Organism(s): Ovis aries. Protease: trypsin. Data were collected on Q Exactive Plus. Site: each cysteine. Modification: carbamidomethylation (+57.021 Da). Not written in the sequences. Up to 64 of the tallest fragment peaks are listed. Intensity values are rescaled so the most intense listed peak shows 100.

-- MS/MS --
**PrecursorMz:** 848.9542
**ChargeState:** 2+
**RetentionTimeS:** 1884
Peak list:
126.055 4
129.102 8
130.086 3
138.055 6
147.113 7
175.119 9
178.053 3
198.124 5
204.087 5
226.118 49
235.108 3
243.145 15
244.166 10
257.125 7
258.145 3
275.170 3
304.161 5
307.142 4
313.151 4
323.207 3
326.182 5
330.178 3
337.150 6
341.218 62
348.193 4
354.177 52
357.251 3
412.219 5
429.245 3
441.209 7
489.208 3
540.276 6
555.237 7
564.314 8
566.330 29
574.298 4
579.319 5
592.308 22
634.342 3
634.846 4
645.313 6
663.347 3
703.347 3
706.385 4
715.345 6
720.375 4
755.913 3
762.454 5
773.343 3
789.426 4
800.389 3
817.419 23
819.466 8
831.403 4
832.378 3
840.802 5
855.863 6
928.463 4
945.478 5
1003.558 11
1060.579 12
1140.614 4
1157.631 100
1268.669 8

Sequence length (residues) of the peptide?
A total of 17 residues.

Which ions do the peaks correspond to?
- y1 +K, 147.113
- y2 +P, 244.166
- y3 +P, 341.218
- y5 +PQ, 566.330
- y7 +PV, 762.454
- y8 +G, 819.466
- y10 +PS, 1003.558
- y11 +G, 1060.579
- y12 +P, 1157.631
- y12 2+, 579.319
- b4, 412.219
- b5 +Q, 540.276
- y1-H2O, 129.102
- y1-NH3, 130.086
- y3-H2O, 323.207
- y12-NH3, 1140.614
- y13-NH3, 1268.669
- y13-H2O 2+, 634.342
- internal PQ-CO, 198.124
- internal PQ, 226.118
- internal QQ, 257.125
- internal SPQ, 313.151
- internal PQQ, 354.177
- internal SPQQ, 441.209
- y13-H2O 2+ 13C, 634.846

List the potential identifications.
VSPQQPGPSGPVPQPPK (99%)

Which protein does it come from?
Axonemal dynein light intermediate polypeptide 1 (JEQ12_000151, A0A836ANQ0), residues 33 to 49; the same sequence is also encoded elsewhere (other genes: 1).

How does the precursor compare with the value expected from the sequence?
Error -0.3 ppm vs. calculated m/z 848.9545.

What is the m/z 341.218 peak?
What appears at m/z 341.218 is y3, namely the last 3 residues (PPK), charge 1+.

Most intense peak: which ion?
m/z 1157.631 = y12; the last 12 residues (PGPSGPVPQPPK), charge 1+.